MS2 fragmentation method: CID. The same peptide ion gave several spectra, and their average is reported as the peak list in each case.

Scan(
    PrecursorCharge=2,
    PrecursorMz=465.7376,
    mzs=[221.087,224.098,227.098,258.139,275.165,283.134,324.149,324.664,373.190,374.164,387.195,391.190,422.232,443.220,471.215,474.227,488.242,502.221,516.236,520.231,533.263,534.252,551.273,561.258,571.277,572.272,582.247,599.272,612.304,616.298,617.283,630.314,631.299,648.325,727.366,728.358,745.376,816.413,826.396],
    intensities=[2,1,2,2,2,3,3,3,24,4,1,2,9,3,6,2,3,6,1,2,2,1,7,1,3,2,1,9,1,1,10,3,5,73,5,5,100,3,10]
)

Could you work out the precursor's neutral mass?
Neutral mass: 929.461 Da; formula: (m/z − 1.00728) × 2.

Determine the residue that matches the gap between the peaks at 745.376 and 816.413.
gap=71.037; residue=alanine (A); residue mass=71.037

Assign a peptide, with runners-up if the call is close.
NAPPEFQK 99%

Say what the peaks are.
int. PE	227.098
y2-NH3	258.139
y2	275.165
b3	283.134
int. PPE	324.149
y5++	324.664
y6++	373.190
int. PEF	374.164
y3	422.232
int. PPEF	471.215
int. PEFQ	502.221
y4-H2O	533.263
y4-NH3	534.252
y4	551.273
int. PPEFQ	599.272
y5-H2O	630.314
y5-NH3	631.299
y5	648.325
y6-H2O	727.366
y6-NH3	728.358
y6	745.376
y7	816.413

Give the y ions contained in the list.
y2, y3, y4, y5, y6 and y7.

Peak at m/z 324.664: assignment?
The peak at m/z 324.664 belongs to y5++, i.e. the last 5 residues (PEFQK), charge 2+.